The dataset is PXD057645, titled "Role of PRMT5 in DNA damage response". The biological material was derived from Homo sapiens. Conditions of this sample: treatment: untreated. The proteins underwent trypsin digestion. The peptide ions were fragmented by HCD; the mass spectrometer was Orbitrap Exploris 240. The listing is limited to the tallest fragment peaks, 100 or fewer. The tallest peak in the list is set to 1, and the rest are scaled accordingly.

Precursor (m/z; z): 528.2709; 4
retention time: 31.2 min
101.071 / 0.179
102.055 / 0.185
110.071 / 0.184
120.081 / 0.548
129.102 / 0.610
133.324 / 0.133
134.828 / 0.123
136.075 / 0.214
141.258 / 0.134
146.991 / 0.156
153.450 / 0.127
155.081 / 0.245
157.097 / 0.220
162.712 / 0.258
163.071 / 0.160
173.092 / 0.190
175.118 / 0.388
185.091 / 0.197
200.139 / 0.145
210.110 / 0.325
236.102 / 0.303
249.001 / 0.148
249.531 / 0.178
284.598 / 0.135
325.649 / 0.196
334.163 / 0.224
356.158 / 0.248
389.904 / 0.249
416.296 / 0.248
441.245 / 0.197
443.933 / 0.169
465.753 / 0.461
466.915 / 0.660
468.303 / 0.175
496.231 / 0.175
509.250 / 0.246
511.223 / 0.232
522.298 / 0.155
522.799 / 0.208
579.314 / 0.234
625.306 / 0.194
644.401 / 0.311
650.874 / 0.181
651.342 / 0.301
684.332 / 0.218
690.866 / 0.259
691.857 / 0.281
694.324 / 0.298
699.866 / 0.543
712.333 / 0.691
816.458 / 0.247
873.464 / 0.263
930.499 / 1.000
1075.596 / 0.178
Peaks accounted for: 175.118 y1; 416.296 y3; 644.401 y5; 816.458 y7; 873.464 y8; 930.499 y9; 465.753 y9++; 522.298 y10++; 579.314 y11++; 651.342 y13++; 699.866 y14++; 466.915 y14+++; 625.306 b5; 712.333 b6; 200.139 y3-NH3++; 690.866 y14-H2O++; 511.223 b4-NH3; 694.324 b6-H2O; 155.081 internal PG; 157.097 internal PS-CO; 185.091 internal PS; 356.158 internal PGSN; 101.071 imm. Q
Sequence: RQQDPSPGSNLGGGDDLKLR (prob. 0.99)
Chemical formula: C86H144N30O32; Calculated monoisotopic mass: 2109.0563 Da; Matched intensity: 53%; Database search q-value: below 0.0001; Precursor neutral mass: 2109.054 Da; Stretches of unproven order: R1-P5, G8-S9, G14-D15, D16-L17, K18-L19